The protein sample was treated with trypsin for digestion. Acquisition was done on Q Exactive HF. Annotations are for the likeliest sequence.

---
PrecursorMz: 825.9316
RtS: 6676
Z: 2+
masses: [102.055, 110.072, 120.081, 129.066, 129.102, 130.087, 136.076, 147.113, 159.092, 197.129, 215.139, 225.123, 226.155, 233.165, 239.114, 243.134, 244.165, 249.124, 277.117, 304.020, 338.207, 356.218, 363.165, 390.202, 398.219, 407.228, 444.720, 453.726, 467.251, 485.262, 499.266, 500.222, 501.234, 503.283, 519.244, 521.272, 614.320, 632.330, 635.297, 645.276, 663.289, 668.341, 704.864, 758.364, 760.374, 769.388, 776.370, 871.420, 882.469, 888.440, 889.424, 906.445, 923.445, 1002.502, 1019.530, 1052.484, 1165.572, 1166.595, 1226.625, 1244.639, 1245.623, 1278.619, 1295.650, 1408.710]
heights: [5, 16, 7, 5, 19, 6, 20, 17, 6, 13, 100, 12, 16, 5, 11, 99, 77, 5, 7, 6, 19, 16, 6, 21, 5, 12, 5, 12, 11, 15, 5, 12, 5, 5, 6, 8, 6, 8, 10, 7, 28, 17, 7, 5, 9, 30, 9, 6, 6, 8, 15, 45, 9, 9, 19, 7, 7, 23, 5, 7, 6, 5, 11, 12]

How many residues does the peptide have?
A total of 13 residues.

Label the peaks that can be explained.
- y1, 147.11
- y2, 244.17
- y3, 407.23
- y4, 521.27
- y5, 668.34
- y6, 769.39
- y7, 906.45
- y7^2+, 453.73
- y8, 1019.53
- y9, 1166.60
- y10, 1295.65
- y11, 1408.71
- y11^2+, 704.86
- b2, 243.13
- b3, 356.22
- b4, 485.26
- b5, 632.33
- b7, 882.47
- b10, 1244.64
- y1-H2O, 129.10
- y1-NH3, 130.09
- y2-H2O, 226.16
- y3-NH3, 390.20
- y7-H2O, 888.44
- y7-NH3, 889.42
- y7-H2O^2+, 444.72
- y8-NH3, 1002.50
- y10-NH3, 1278.62
- b2-H2O, 225.12
- b3-H2O, 338.21
- b4-H2O, 467.25
- b5-H2O, 614.32
- b10-H2O, 1226.63
- a1, 102.06
- a2, 215.14
- int. HT, 239.11
- int. TF, 249.12
- int. EF, 277.12
- int. TFN, 363.17
- int. FIH, 398.22
- int. FIHT, 499.27
- int. HTFN, 500.22
- int. ILEF, 503.28
- Imm-H, 110.07
- Imm-F, 120.08
- Imm-Y, 136.08

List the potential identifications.
EILEFIHTFNYPK
Probability correct: 0.99

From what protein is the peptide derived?
HrgA protein (hrgA, A0AAI8MQ74), residues 164 to 176.

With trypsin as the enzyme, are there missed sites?
No site was missed.

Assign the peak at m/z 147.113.
Assignment for m/z 147.113: y1, i.e. the last residue (K), charge 1+.